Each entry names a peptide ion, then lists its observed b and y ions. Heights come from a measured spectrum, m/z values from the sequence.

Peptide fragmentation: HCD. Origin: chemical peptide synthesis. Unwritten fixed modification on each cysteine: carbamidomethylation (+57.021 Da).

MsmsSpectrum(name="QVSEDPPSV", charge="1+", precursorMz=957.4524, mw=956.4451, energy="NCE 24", peaks=[(228.134, 1, "b2"), (302.171, 2, "y3"), (399.224, 100, "y4"), (444.209, 1, "b4"), (514.251, 8, "y5"), (559.236, 6, "b5"), (643.293, 2, "y6"), (656.289, 4, "b6"), (730.325, 9, "y7"), (753.341, 1, "b7"), (840.373, 4, "b8")])

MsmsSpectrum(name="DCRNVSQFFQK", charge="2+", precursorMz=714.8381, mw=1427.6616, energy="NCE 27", peaks=[(147.113, 9, "y1"), (275.171, 10, "y2"), (276.065, 1, "b2"), (422.240, 10, "y3"), (430.688, 2, "b7^2+"), (432.166, 2, "b3"), (504.222, 7, "b8^2+"), (569.308, 5, "y4"), (577.309, 1, "y9^2+"), (577.756, 4, "b9^2+"), (641.785, 2, "b10^2+"), (645.277, 7, "b5"), (657.325, 100, "y10^2+"), (732.309, 5, "b6"), (784.399, 6, "y6"), (860.368, 13, "b7"), (883.467, 1, "y7"), (997.510, 2, "y8"), (1007.436, 18, "b8"), (1154.505, 19, "b9"), (1282.563, 12, "b10")])

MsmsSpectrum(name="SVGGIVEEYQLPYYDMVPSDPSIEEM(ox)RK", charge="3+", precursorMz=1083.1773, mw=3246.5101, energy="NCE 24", peaks=[(187.108, 11, "b2"), (244.129, 3, "b3"), (301.151, 20, "b4"), (414.235, 28, "b5"), (503.255, 34, "y8^2+"), (513.303, 13, "b6"), (579.292, 2, "y4"), (642.346, 6, "b7"), (652.811, 100, "y11^2+"), (702.345, 7, "y12^2+"), (708.334, 3, "y5"), (767.866, 3, "y13^2+"), (771.388, 7, "b8"), (825.379, 6, "y14^2+"), (906.911, 3, "y15^2+"), (934.452, 5, "b9"), (1005.503, 34, "y8"), (1036.969, 65, "y17^2+"), (1062.510, 12, "b10"), (1093.511, 25, "y18^2+"), (1175.594, 18, "b11"), (1207.562, 4, "y10"), (1239.072, 26, "y20^2+"), (1303.593, 20, "y21^2+"), (1304.615, 52, "y11"), (1368.114, 29, "y22^2+"), (1417.649, 41, "y23^2+"), (1531.212, 10, "y26^2+"), (1534.724, 4, "y13"), (1943.910, 4, "b17")])

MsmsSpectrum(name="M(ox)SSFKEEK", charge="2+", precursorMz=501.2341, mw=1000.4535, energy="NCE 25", peaks=[(147.113, 55, "y1"), (235.075, 49, "b2"), (267.150, 43, "y4^2+"), (276.155, 83, "y2"), (405.198, 10, "y3"), (469.175, 14, "b4"), (597.270, 12, "b5"), (680.361, 29, "y5"), (726.313, 100, "b6"), (767.393, 85, "y6"), (854.425, 73, "y7"), (855.355, 73, "b7")])

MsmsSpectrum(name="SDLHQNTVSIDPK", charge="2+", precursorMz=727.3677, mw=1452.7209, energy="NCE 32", peaks=[(147.113, 16, "y1"), (244.166, 100, "y2"), (359.193, 6, "y3"), (453.209, 14, "b4"), (559.309, 3, "y5"), (569.796, 12, "y10^2+"), (581.268, 11, "b5"), (626.338, 5, "y11^2+"), (695.311, 4, "b6"), (796.358, 6, "b7"), (873.468, 7, "y8"), (895.427, 16, "b8"), (1001.526, 10, "y9"), (1210.570, 22, "b11")])

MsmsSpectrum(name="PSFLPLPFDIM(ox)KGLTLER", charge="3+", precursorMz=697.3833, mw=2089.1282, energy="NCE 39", peaks=[(175.119, 100, "y1"), (185.092, 43, "b2"), (304.162, 12, "y2"), (332.160, 74, "b3"), (408.751, 7, "y7^2+"), (417.246, 33, "y3"), (445.245, 49, "b4"), (482.268, 7, "y8^2+"), (518.293, 17, "y4"), (542.297, 10, "b5"), (631.377, 15, "y5"), (655.381, 6, "b6"), (688.399, 87, "y6"), (718.384, 24, "y12^2+"), (816.494, 45, "y7"), (963.529, 10, "y8"), (1191.640, 9, "y10")])

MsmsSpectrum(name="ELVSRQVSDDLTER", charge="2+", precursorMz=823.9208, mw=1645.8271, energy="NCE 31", peaks=[(175.119, 53, "y1"), (243.134, 22, "b2"), (304.162, 5, "y2"), (342.202, 5, "b3"), (405.209, 6, "y3"), (518.293, 100, "y4"), (565.278, 5, "b10^2+"), (585.336, 13, "b5"), (609.807, 1, "y10^2+"), (633.320, 84, "y5"), (653.323, 5, "y11^2+"), (672.344, 2, "b12^2+"), (702.857, 4, "y12^2+"), (713.394, 4, "b6"), (748.347, 6, "y6"), (759.400, 42, "y13^2+"), (812.462, 9, "b7"), (835.379, 29, "y7"), (899.495, 5, "b8"), (934.448, 15, "y8"), (1014.521, 65, "b9"), (1062.506, 18, "y9"), (1129.548, 83, "b10"), (1242.632, 9, "b11"), (1343.680, 6, "b12"), (1472.723, 16, "b13")])

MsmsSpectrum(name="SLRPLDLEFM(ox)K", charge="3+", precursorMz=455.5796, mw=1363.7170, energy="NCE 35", peaks=[(147.113, 37, "y1"), (179.116, 5, "b3^2+"), (201.123, 24, "b2"), (227.642, 2, "b4^2+"), (294.148, 22, "y2"), (341.698, 5, "b6^2+"), (357.224, 34, "b3"), (398.240, 2, "b7^2+"), (441.217, 35, "y3"), (454.277, 4, "b4"), (456.231, 16, "y7^2+"), (567.361, 13, "b5"), (570.259, 23, "y4"), (582.808, 11, "y9^2+"), (639.350, 3, "y10^2+"), (682.388, 100, "b6"), (795.472, 9, "b7"), (798.370, 4, "y6")])

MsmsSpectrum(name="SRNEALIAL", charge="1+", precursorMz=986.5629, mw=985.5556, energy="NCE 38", peaks=[(132.102, 2, "y1"), (203.139, 12, "y2"), (244.140, 54, "b2"), (358.183, 38, "b3"), (487.226, 100, "b4"), (558.263, 49, "b5"), (671.347, 66, "b6"), (784.431, 39, "b7"), (855.468, 26, "b8"), (899.531, 6, "y8")])

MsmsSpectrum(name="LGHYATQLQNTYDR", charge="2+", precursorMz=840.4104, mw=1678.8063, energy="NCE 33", peaks=[(171.113, 1, "b2"), (175.119, 31, "y1"), (308.172, 100, "b3"), (453.209, 8, "y3"), (471.235, 21, "b4"), (542.272, 21, "b5"), (554.257, 7, "y4"), (643.320, 6, "b6"), (668.300, 14, "y5"), (686.828, 1, "y11^2+"), (753.355, 4, "b13^2+"), (755.358, 34, "y12^2+"), (771.378, 9, "b7"), (783.868, 8, "y13^2+"), (796.358, 21, "y6"), (884.462, 5, "b8"), (909.442, 26, "y7"), (1012.521, 3, "b9"), (1037.501, 24, "y8"), (1126.564, 1, "b10"), (1138.549, 55, "y9"), (1209.586, 85, "y10"), (1227.612, 1, "b11"), (1372.649, 63, "y11"), (1505.702, 1, "b13")])

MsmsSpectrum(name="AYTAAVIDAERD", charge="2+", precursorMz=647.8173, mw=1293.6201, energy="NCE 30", peaks=[(134.045, 2, "y1"), (235.108, 36, "b2"), (290.146, 11, "y2"), (336.155, 29, "b3"), (359.672, 1, "y6^2+"), (407.193, 13, "b4"), (409.206, 2, "y7^2+"), (419.188, 5, "y3"), (444.725, 1, "y8^2+"), (478.230, 20, "b5"), (490.226, 28, "y4"), (577.298, 11, "b6"), (605.253, 50, "y5"), (690.382, 1, "b7"), (718.337, 100, "y6"), (817.405, 78, "y7"), (888.442, 79, "y8"), (959.479, 44, "y9"), (1060.527, 39, "y10")])

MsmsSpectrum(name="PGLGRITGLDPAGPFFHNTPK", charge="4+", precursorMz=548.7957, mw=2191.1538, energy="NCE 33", peaks=[(147.113, 11, "y1"), (155.081, 19, "b2"), (241.148, 2, "b5^2+"), (244.166, 21, "y2"), (268.166, 4, "b3"), (298.661, 7, "y5^2+"), (345.213, 6, "y3"), (348.214, 4, "b7^2+"), (372.195, 6, "y6^2+"), (376.724, 4, "b8^2+"), (404.877, 9, "y11^3+"), (433.266, 6, "b9^2+"), (459.256, 10, "y4"), (490.780, 100, "b10^2+"), (494.256, 32, "y8^2+"), (522.767, 35, "y9^2+"), (539.306, 11, "b11^2+"), (558.285, 9, "y10^2+"), (574.825, 6, "b12^2+"), (596.315, 25, "y5"), (603.336, 25, "b13^2+"), (606.812, 39, "y11^2+"), (650.339, 6, "b19^3+"), (651.862, 4, "b14^2+"), (664.325, 4, "y12^2+"), (699.041, 9, "y20^3+"), (743.383, 24, "y6"), (752.441, 7, "b8"), (865.525, 9, "b9"), (867.460, 7, "b17^2+"), (890.452, 16, "y7"), (980.552, 27, "b10"), (987.505, 14, "y8"), (1044.526, 15, "y9"), (1115.563, 3, "y10"), (1205.664, 3, "b13"), (1212.616, 2, "y11")])